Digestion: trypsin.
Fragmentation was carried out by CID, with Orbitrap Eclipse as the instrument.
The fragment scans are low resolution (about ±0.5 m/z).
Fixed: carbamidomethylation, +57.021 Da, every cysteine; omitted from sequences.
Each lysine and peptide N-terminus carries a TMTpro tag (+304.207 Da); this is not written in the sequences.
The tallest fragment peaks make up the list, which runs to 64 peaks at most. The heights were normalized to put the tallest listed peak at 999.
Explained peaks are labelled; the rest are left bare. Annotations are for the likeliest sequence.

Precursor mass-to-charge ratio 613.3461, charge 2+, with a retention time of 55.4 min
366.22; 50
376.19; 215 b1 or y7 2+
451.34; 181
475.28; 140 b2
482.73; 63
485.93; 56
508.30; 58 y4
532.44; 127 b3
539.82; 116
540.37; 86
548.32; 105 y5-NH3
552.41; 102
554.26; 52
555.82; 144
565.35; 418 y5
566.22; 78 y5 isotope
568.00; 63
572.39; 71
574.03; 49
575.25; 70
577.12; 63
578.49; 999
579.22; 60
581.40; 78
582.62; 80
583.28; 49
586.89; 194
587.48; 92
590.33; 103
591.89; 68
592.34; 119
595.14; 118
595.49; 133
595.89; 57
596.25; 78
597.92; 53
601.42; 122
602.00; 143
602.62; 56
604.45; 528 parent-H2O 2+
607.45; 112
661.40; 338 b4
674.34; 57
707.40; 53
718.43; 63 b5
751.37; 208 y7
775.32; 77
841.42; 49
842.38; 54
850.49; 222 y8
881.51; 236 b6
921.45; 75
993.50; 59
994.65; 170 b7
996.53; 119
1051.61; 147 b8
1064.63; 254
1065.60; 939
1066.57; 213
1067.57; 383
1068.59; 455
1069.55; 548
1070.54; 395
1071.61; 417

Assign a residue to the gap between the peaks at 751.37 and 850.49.
The two peaks differ by 99.12; this matches valine (V), residue mass 99.07.

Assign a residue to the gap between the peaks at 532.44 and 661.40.
Delta = 128.96; match: glutamate (E) (residue mass 129.04).

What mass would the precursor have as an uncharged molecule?
Mass (neutral) 1224.678 Da, computed as (m/z − 1.00728) × 2.

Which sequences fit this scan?
AVGEGYLGR - 99%

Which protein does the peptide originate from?
ATP synthase subunit alpha (atpA, A0ABY3WLA3), residues 102 to 110.

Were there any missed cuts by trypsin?
Missed sites: 0.

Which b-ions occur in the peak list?
b2, b3, b4, b5, b6, b7 and b8.

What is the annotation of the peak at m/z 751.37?
The ion observed at m/z 751.37 is y7. It represents the last 7 residues (GEGYLGR), charge 1+.